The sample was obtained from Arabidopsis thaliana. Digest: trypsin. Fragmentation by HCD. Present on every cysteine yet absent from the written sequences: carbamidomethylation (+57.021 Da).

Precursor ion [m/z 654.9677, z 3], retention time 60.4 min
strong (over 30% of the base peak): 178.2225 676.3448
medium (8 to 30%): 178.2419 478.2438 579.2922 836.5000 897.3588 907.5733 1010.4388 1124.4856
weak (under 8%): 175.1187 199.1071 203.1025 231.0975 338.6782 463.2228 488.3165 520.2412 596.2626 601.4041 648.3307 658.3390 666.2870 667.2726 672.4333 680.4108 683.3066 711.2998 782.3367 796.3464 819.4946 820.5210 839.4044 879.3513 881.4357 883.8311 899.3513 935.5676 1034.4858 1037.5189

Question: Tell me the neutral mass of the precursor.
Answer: The value is 1961.881 Da, the product of (m/z − 1.00728) and 3.

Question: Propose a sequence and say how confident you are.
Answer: TEIDHDADLNYPTMTAR - firm, 99%

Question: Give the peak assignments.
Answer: y1 at 175.1187; y4 at 478.2438; y5 at 579.2922; y6 at 676.3448; y6^2 at 338.6782; y7 at 839.4044; b2 at 231.0975; b5 at 596.2626; b6 at 711.2998; b7 at 782.3367; b8 at 897.3588; b9 at 1010.4388; b10 at 1124.4856; y6-18 at 658.3390; b8-18 at 879.3513; a2 at 203.1025; int(PT) at 199.1071

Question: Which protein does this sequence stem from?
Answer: Subtilisin-like protease SBT4.1 (SBT4.1, F4IG09), residues 647 to 663 (not unique: other genes encoding it, 4).